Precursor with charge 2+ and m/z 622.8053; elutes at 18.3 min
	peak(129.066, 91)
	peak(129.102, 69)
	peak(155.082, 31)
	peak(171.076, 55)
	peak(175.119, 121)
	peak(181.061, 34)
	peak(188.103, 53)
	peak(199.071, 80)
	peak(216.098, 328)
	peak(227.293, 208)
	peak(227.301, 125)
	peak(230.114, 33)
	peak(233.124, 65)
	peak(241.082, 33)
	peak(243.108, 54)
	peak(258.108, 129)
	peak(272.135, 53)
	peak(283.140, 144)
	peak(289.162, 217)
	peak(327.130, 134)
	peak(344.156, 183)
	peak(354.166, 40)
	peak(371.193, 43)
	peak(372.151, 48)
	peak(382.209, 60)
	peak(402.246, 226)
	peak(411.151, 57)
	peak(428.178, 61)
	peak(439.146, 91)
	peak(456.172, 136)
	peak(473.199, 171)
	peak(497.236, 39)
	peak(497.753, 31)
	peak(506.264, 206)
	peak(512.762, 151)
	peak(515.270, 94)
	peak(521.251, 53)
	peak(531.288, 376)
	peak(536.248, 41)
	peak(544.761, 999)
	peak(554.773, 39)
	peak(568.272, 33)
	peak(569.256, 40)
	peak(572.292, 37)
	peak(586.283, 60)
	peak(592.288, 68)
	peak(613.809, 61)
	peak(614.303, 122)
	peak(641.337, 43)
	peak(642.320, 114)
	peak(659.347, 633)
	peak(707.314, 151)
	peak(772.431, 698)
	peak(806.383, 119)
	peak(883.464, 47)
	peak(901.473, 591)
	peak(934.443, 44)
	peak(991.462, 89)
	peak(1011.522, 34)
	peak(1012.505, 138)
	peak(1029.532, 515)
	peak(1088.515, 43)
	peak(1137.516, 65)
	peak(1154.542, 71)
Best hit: GVPGQVDAAM[+15.9949]AGR [high]
Modified residues: oxidation on M10
Elemental formula: C50H85N17O18S
Share of listed intensity explained: 26%
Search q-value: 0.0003
Protein match: Vitronectin (VTN, P04004)
Species: Homo sapiens
Precursor neutral mass: 1243.596 Da
Termini: one end was not made by the enzyme
Residues whose order the peaks leave open: G1-V2, A9-G12
Annotated peaks: 544.761 y11 2+, 512.762 y11-CH4SO 2+, 707.314 y7, 283.140 PGQ internal, 258.108 DAA internal, 175.119 y1, 806.383 y8, 991.462 y10, 129.102 a2, 592.288 y6, 382.209 VPGQ internal, 521.251 y5, 934.443 y9, 1088.515 y11, 536.248 y11-NH3 2+, 497.236 PGQVD internal, 568.272 PGQVDA internal

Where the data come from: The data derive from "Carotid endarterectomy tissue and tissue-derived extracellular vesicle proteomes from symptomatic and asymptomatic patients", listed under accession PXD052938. In terms of species, the sample is from Homo sapiens. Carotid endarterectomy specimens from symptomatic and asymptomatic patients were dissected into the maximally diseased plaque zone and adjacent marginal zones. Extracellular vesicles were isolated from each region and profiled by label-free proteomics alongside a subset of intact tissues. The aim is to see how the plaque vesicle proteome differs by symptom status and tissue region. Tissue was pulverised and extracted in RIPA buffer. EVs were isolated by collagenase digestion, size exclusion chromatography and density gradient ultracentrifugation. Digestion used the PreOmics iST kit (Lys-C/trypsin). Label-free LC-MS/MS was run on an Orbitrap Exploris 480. The digest was prepared with trypsin. Acquired on Orbitrap Exploris 480 with HCD.